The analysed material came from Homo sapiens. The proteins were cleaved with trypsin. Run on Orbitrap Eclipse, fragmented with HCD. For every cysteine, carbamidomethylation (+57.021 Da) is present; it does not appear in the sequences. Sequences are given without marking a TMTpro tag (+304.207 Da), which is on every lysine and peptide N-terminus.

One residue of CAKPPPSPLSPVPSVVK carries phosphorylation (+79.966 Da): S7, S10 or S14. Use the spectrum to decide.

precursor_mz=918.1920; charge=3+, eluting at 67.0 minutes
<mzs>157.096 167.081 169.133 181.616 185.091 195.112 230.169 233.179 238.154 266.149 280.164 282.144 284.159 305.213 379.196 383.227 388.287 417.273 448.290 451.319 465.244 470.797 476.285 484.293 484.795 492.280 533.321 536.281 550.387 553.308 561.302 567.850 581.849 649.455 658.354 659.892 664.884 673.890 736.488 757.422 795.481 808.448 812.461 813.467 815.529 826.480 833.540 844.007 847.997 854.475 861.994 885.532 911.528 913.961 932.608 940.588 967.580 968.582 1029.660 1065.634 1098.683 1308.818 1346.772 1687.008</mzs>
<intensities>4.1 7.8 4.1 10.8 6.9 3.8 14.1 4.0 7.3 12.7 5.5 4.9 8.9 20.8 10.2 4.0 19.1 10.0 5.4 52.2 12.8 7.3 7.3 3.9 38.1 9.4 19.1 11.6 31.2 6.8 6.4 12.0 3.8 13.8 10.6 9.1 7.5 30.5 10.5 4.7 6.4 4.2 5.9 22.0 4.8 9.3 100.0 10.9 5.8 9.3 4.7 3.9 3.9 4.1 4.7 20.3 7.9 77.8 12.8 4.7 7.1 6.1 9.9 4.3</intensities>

The site that agrees with b7²⁺ at 673.890 and b7 at 1346.772 is S10 and not S7. Judged by y4 at 736.488, y5 at 833.540 and y7 at 1029.660, the fit is to S10 and not to S14. The modification is located at S10, i.e. CAKPPPSPLS[+79.9663]PVPSVVK.

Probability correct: 99%
Annotated peaks: 157.096 = PS-CO internal; 167.081 = PS-H2O internal; 185.091 = PS internal; 195.112 = PP internal; 266.149 = VPS-H2O internal; 282.144 = PPS internal; 284.159 = VPS internal; 305.213 = intact tag; 379.196 = PPPS internal; 383.227 = VPSV internal; 417.273 = y5²⁺; 451.319 = y1; 465.244 = b1; 476.285 = b3-NH3²⁺; 484.795 = b3²⁺; 492.280 = PPSPL internal; 533.321 = b4²⁺; 536.281 = b2; 550.387 = y2; 581.849 = b5²⁺; 649.455 = y3; 664.884 = b7-H2O²⁺; 673.890 = b7²⁺; 736.488 = y4; 795.481 = y13-H3PO4²⁺; 813.467 = b10-H3PO4²⁺; 815.529 = y5-H2O; 833.540 = y5; 844.007 = y14-H3PO4²⁺; 861.994 = b11-H3PO4²⁺; 885.532 = p-H3PO4³⁺; 911.528 = b12-H3PO4²⁺; 932.608 = y6; 940.588 = a3; 968.582 = b3; 1029.660 = y7; 1065.634 = b4; 1098.683 = y8-H3PO4; 1308.818 = y10-H3PO4; 1346.772 = b7; 1687.008 = y14-H3PO4